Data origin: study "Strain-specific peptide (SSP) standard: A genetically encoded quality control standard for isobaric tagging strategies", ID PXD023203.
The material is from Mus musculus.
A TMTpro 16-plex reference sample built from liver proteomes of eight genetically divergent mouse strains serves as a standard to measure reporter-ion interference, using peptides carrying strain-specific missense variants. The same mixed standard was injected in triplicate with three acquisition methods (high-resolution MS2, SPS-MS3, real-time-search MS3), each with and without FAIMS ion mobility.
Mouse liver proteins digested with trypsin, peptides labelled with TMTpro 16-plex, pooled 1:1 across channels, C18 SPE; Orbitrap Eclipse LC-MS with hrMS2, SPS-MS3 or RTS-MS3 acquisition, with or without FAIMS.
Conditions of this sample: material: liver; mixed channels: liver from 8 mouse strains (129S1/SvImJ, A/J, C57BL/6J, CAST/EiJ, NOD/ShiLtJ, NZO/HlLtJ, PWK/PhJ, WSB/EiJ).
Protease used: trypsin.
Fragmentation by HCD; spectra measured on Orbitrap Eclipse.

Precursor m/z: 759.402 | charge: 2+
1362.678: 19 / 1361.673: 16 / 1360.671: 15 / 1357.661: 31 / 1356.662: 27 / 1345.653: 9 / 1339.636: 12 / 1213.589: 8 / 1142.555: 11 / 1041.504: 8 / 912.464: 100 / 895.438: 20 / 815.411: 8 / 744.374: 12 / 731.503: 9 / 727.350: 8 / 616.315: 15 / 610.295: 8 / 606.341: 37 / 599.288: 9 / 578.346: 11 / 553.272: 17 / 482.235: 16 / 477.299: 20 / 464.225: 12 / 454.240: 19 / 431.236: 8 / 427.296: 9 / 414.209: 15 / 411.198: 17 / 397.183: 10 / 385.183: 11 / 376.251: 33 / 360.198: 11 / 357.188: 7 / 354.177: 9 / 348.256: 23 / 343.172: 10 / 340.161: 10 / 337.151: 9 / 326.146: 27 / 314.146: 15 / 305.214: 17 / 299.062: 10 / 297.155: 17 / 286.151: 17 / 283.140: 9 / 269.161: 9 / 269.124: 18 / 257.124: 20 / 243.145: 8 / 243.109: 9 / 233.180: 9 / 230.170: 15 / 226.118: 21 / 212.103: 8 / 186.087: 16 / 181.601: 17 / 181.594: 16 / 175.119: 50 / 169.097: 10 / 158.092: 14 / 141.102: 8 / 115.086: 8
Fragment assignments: 175.119: y1 | 360.198: y3 | 431.236: y4 | 616.315: y7 | 744.374: y9 | 815.411: y10 | 912.464: y11 | 1041.504: y12 | 1142.555: y13 | 376.251: b1 | 477.299: b2 | 606.341: b3 | 158.092: y1-NH3 | 286.151: y2-NH3 | 343.172: y3-NH3 | 414.209: y4-NH3 | 599.288: y7-NH3 | 727.350: y9-NH3 | 895.438: y11-NH3 | 348.256: a1 | 578.346: a3 | 141.102: internal PA-CO | 169.097: internal PA | 186.087: internal GQ | 226.118: internal PAG | 243.109: internal GAGG | 257.124: internal AGQ | 297.155: internal PAGA | 354.177: internal PAGAG | 411.198: internal PAGAGG | 305.214: tag ion
Candidate: (+304.21)-ATEPAGAGGAAGQR
Confidence in the match: firm
Modified residues: a TMTpro tag on the N-terminus
Elemental formula: C56[13C]7H105N19[15N]2O22
Explained intensity: 57%
Cleavages seen: 9 of 13
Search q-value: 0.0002
Precursor neutral mass: 1516.789 Da